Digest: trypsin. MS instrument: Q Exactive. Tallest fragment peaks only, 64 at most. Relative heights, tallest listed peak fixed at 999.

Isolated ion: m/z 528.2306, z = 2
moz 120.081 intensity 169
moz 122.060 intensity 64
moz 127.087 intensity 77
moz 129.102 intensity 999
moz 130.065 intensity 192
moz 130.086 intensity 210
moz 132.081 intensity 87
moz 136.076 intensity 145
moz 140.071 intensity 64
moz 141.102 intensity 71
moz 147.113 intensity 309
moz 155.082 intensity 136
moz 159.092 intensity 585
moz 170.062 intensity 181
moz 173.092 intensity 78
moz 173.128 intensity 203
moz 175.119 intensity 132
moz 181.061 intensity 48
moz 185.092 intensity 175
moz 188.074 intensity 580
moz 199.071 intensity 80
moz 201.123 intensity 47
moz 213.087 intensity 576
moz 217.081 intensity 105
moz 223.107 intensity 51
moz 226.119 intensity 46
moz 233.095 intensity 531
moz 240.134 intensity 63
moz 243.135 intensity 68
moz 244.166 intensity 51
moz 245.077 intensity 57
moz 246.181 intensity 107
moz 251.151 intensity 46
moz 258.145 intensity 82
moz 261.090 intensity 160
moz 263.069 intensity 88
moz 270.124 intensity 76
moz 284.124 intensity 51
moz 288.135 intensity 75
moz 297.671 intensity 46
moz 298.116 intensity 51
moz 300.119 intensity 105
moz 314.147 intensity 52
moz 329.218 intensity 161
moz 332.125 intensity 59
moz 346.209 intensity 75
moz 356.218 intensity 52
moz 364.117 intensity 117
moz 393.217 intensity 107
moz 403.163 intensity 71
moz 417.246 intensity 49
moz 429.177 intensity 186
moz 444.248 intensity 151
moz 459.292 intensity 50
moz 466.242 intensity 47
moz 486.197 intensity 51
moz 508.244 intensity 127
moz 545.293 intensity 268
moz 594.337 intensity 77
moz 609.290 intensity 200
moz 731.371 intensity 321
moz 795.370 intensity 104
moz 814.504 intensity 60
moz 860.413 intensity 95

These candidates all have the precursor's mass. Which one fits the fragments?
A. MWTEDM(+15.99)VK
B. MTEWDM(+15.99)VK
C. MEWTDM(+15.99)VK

C

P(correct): 0.99
Peak labels: y(1) at 147.113 | y(2) at 246.181 | y(3) at 393.217 | y(4) at 508.244 | y(5) at 609.290 | y(6) at 795.370 | b(2) at 261.090 | y(1)-H2O at 129.102 | y(1)-NH3 at 130.086 | y(3)-CH4SO at 329.218 | y(4)-CH4SO at 444.248 | y(5)-CH4SO at 545.293 | y(6)-CH4SO at 731.371 | y(7)-CH4SO at 860.413 | a(2) at 233.095 | int. TDM(+15.99) at 364.117 | int. WTD at 403.163 | imm(W) at 159.092